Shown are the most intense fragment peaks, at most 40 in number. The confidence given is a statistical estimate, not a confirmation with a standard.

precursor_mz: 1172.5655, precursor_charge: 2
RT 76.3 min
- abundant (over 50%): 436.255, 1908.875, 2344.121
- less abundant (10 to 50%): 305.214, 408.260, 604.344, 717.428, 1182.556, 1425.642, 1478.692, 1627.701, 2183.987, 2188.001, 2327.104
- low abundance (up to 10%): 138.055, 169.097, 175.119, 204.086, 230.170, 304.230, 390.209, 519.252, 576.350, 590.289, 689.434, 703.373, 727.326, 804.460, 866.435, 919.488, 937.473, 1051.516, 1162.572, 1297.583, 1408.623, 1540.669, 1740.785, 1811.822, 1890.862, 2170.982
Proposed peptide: [TMTpro]-MPAISDQDMNAYLAEQSR
Chance of being right: 0.99
Modified residues: a TMTpro tag on the N-terminus
Molecular formula: C92[13C]7H159N25[15N]2O34S2
Calculated monoisotopic mass: 2343.1160 Da
Precursor error: +0.2 ppm
Intensity explained: 87%
Bonds covered: 16 of 17
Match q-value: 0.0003
Observed mass: 2343.116 Da
Order taken from the database: Q16-S17
Ions assigned: precursor (2344.12); b1 (436.26); y17 (1908.88); y10 (1182.56); y12 (1425.64); a1 (408.26); y14 (1627.70); cleaved tag (305.21); b3 (604.34); b4 (717.43); b11 (1478.69); y15 (1740.79); b8 (1162.57); y13 (1540.67); y12-NH3 (1408.62); y7 (866.44); y3 (390.21); b6 (919.49); y11 (1297.58); y5 (590.29); y6 (703.37); y9 (1051.52); y8 (937.47); y1 (175.12); internal-PA (169.10); a4 (689.43); y17-H2O (1890.86); y16 (1811.82); y4 (519.25); a3 (576.35); b5 (804.46)

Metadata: The sample was taken from Rattus norvegicus. Digested with trypsin. MS instrument: Q Exactive HF.